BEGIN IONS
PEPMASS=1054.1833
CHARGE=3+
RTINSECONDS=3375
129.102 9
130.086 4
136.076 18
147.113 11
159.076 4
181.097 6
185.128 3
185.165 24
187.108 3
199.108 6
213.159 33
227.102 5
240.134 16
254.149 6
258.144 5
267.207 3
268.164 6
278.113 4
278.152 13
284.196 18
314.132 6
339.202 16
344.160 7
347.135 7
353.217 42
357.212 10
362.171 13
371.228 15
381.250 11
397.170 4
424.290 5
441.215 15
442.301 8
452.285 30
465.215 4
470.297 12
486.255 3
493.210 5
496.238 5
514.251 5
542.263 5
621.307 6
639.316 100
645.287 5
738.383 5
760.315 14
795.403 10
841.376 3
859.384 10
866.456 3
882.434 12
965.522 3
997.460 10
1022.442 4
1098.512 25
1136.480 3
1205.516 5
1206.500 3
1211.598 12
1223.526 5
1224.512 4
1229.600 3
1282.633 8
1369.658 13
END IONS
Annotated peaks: nothing assigned
Proposed peptides: not identified

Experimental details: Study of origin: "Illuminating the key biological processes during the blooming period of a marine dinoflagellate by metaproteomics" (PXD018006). Sample from Prorocentrum donghaiense. enzyme=trypsin. Setup: Q Exactive HF, HCD.